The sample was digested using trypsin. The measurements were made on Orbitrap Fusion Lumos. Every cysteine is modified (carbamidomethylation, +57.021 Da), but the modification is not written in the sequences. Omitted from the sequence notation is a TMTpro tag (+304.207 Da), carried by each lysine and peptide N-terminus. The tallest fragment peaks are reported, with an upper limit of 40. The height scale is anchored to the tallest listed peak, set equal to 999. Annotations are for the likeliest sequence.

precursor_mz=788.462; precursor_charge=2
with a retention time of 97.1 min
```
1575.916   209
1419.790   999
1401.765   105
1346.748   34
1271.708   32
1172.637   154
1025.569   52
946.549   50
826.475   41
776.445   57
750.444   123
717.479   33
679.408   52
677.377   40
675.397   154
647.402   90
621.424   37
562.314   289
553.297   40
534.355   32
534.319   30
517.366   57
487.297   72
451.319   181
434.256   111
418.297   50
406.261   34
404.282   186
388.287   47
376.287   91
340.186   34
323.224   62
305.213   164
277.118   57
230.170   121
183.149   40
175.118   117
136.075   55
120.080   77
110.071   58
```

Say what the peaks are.
175.12: y1 +R, 487.30: y4 +NVV, 826.48: y7 +PLE, 1025.57: y10 +GAA, 1172.64: y11 +F, 404.28: b1 +V, 679.41: b4 +FGA, 750.44: b5 +A, 376.29: a1, 1575.92: prec, 340.19: int. PLE, 553.30: int. PLENV, 120.08: immonium F, 305.21: whole tag

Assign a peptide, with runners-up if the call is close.
  VFGAAPLENVVR [confident, 99%]

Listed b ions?
b1, b4 and b5.

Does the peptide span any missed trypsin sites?
Missed sites: 0.

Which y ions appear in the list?
y1, y4, y7, y10 and y11.

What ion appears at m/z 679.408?
The peak at m/z 679.408 is b4: the first 4 residues (VFGA), charge 1+.